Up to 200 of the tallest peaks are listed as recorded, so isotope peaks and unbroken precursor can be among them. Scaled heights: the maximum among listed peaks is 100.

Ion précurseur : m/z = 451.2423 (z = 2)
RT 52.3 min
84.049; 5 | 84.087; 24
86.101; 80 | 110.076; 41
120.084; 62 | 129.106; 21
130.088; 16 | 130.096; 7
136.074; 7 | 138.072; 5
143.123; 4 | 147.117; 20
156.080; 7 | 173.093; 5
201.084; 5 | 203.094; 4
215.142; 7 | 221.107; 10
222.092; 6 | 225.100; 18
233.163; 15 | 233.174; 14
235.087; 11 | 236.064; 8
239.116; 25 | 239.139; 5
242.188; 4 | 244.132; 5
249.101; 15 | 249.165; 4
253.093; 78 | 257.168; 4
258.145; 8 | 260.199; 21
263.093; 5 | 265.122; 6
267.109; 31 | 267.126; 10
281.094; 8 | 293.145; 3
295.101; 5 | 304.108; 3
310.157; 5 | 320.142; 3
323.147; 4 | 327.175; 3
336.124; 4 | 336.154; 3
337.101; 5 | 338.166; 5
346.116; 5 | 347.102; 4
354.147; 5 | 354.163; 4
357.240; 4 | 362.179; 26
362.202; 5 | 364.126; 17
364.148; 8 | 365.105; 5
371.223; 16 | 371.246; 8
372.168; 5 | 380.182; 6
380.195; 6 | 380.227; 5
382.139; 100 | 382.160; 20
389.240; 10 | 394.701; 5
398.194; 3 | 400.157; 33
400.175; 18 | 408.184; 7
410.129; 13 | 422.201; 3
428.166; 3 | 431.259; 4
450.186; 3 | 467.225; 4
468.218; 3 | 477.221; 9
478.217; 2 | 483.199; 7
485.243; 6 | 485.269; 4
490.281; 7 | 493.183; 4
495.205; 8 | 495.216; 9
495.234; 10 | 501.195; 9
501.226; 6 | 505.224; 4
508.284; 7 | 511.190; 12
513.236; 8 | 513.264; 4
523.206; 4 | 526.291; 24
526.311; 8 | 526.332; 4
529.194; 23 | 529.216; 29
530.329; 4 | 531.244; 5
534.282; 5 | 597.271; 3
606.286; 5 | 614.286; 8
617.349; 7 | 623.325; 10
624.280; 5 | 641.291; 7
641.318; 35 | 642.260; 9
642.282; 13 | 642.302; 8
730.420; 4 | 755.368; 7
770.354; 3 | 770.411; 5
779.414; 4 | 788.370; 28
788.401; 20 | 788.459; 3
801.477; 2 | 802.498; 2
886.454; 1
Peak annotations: 641.318 y5, 526.291 y4, 260.199 y2, 788.401 y6, 130.088 y1-NH3, 371.223 y3-H2O, 233.163 a2, 642.282 b5, 495.234 b4-H2O, 389.240 y3, 623.325 y5-H2O, 513.236 b4, 614.286 a5, 508.284 y4-H2O, 755.368 b6, 394.701 y6^2, 624.280 b5-H2O
Hits:
- LFDHELK (0.98)
Mods: none | Monoisotopic mass: 900.4705 Da | Mass error: -0.5 ppm | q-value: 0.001 | Measured neutral mass: 900.470 Da | Residues whose order the peaks leave open: none

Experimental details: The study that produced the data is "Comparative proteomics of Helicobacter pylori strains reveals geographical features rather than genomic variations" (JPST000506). The sample: organism: Helicobacter pylori. Cleaved with trypsin.